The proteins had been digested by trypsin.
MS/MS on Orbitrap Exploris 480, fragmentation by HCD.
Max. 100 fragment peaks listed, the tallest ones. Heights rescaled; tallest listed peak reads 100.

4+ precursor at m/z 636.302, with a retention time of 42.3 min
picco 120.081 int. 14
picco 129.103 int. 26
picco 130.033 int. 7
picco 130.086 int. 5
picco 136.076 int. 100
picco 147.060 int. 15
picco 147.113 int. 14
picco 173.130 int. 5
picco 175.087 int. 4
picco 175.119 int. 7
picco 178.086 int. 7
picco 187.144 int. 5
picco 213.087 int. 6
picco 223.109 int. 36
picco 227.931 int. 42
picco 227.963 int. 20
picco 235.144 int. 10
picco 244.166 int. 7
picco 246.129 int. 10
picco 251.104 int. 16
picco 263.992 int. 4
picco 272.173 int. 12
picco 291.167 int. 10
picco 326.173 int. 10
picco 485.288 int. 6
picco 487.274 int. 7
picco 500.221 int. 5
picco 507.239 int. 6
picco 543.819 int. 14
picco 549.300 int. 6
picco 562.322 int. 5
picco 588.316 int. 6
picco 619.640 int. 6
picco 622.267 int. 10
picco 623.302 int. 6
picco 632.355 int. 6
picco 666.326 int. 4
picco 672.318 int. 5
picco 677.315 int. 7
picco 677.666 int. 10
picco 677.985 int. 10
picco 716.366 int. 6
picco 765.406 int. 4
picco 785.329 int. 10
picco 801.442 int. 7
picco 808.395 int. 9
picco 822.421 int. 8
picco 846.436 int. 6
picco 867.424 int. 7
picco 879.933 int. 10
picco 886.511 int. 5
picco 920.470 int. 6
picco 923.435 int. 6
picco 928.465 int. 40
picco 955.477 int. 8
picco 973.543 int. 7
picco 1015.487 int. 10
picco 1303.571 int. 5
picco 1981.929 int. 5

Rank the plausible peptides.
YSYIC[Carbamidomethyl]PDLVKEFNKYDTDGSK
Match probability: 0.99
Also possible: none close

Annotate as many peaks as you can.
y1: 147.113
y3: 291.167
y5: 507.239
y6: 622.267
y7: 785.329
y11: 1303.571
y14^2: 822.421
y15^2: 879.933
y16^2: 928.465
b2: 251.104
y1-H2O: 129.103
y1-NH3: 130.086
a2: 223.109
int(PD): 213.087
int(PDL): 326.173
immonium F: 120.081
immonium Y: 136.076

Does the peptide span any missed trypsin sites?
2, on the C-terminal side of K10 and K14.

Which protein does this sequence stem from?
Uncharacterized protein (Actr3, Q3TGE1, Mus musculus), residues 231 to 251.